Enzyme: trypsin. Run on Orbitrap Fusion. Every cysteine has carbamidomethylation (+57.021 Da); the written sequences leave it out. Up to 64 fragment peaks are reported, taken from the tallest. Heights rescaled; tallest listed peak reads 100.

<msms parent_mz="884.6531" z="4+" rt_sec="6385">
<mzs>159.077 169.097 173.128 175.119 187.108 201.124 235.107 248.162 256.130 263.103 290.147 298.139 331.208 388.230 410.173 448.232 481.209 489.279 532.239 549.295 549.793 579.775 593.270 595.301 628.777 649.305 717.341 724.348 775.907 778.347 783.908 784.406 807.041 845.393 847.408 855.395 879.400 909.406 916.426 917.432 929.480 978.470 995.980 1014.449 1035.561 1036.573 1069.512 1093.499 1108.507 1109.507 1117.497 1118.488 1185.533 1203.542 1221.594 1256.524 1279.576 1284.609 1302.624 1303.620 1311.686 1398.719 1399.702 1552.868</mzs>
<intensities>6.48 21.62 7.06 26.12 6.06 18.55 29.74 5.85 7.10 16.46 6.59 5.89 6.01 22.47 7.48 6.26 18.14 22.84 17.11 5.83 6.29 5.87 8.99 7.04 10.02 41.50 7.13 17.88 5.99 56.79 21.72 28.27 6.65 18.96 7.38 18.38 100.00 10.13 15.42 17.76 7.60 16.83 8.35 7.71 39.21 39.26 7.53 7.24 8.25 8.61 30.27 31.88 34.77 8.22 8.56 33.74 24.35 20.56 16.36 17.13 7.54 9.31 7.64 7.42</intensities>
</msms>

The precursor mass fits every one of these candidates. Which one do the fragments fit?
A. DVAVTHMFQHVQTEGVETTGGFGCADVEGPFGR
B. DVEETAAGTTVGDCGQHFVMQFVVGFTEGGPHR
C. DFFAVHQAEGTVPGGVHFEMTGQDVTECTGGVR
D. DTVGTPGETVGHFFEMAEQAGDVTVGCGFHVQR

C
Count the b and y ions that match: 2 for A, 2 for B, 19 for C and 1 for D.

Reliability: secure
Identified fragments:
y8 879.40
y7 778.35
y6 649.31
b11-H2O 1185.53
y21++ 1117.50
a2 235.11
y1 175.12
b24++ 1279.58
y5 489.28
y4 388.23
b12-H2O 1284.61
b7 845.39
internal TV 201.12
b4 481.21
b8 isotope 917.43
b12 isotope 1303.62
y9 978.47
b2 263.10
b12 1302.62
b8 916.43
b11-H2O++ 593.27
y21-H2O++ 1108.51
b11 1203.54
b3 410.17
y10 1093.50
b6 717.34
internal TV-CO 173.13
internal PGGVHF 595.30
internal GT 159.08
internal PGGVH 448.23
y3 331.21